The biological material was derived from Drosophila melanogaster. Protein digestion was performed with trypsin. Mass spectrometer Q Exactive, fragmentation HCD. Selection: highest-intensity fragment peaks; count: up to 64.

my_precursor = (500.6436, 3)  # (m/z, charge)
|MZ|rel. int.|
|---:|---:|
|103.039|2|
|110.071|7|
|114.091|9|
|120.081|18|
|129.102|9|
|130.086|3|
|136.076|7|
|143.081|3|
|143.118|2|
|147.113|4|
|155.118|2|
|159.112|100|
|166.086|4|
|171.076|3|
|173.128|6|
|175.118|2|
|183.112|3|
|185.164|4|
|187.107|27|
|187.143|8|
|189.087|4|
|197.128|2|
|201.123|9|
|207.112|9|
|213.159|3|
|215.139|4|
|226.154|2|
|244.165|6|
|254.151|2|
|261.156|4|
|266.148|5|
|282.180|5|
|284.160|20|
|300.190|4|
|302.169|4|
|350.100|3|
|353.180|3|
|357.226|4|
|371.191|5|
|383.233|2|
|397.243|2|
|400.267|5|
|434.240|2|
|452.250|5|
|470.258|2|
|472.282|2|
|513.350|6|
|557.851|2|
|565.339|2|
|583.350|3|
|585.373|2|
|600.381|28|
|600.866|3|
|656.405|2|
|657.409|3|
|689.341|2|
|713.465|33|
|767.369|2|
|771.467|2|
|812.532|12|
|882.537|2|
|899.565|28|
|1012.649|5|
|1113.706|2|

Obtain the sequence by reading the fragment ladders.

Taking the precursor at m/z 500.6436 with its charge of 3+, we get a neutral mass of 1498.909 Da.

y series, C-terminal residue first, counted from water plus a proton (19.018):
y1 147.113: +128.095 = K
y2 244.165: +97.052 = P
y3 400.267: +156.102 = R
y4 513.350: +113.083 = L/I
y5 600.381: +87.031 = S
y6 713.465: +113.084 = L/I
y7 812.532: +99.067 = V
y8 899.565: +87.033 = S
y9 1012.649: +113.084 = L/I
y10 1113.706: +101.057 = T
Final y -> MH+: 386.21 = residues not identified by this step

With a proton (1.007) as the starting point, the b ladder from the N-terminus reads:
b2 187.107: +186.100 = tentatively S + V, order unknown
b3 300.190: +113.083 = L/I

Joining the ladders at b 300.190 and y 1113.706: 87.03 = S

What the steps support is <186.100>LSTLSVLSLRPK; they leave the rest open. Any L could be I.

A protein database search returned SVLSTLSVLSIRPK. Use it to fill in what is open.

- SV: calculated 186.100, observed 186.100
Peptide mass: 1498.908 Da (calculated).

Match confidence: almost certain
Marked peaks:
* 147.113 = y1
* 244.165 = y2
* 400.267 = y3
* 513.350 = y4
* 600.381 = y5
* 713.465 = y6
* 812.532 = y7
* 899.565 = y8
* 1012.649 = y9
* 1113.706 = y10
* 600.866 = y11^2+
* 657.409 = y12^2+
* 187.107 = b2
* 300.190 = b3
* 129.102 = y1-H2O
* 130.086 = y1-NH3
* 226.154 = y2-H2O
* 282.180 = b3-H2O
* 470.258 = b5-H2O
* 159.112 = a2
* 171.076 = internal ST-H2O
* 173.128 = internal LS-CO
* 183.112 = internal LS-H2O
* 185.164 = internal VL-CO
* 187.143 = internal TL-CO
* 189.087 = internal ST
* 197.128 = internal TL-H2O
* 201.123 = internal LS
* 213.159 = internal VL
* 215.139 = internal TL
* 284.160 = internal LST-H2O
* 302.169 = internal LST
* 357.226 = internal SIR